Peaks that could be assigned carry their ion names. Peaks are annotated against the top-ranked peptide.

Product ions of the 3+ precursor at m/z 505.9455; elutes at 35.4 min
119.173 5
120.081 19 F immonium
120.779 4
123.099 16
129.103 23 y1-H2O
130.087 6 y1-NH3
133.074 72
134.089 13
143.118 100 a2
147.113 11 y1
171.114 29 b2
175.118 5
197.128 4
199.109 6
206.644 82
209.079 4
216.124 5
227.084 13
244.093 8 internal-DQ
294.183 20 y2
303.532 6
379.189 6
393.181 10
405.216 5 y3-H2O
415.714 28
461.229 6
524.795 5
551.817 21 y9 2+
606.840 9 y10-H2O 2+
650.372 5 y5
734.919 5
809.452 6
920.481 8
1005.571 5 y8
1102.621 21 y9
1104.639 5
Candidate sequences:
#1 GLDQPELLRAEFK - 0.99
Mods: none; Molecular formula: C68H110N18O21; Precursor mass error: +3.5 ppm; Explained intensity: 47%; Cleavages seen: 6 of 12; Organism: Pyrococcus furiosus; Order not fixed by the main ion series: G1-L2, D3-Q4, E6-L8, R9-E11

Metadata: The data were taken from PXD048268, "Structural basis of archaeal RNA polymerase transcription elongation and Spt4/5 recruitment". The sample material stems from Pyrococcus furiosus. Sample conditions: material: His-tag affinity eluate from cell lysate; genotype: His-tagged rpoD (RNA polymerase subunit D); treatment: pulldown bait: His-tagged RNA polymerase; time: 12 hours growth; medium: half-strength SME with yeast extract, peptone, pyruvate; setting: 95 °C, anaerobic. The digesting enzyme was trypsin. The measurements were made on Q Exactive HF.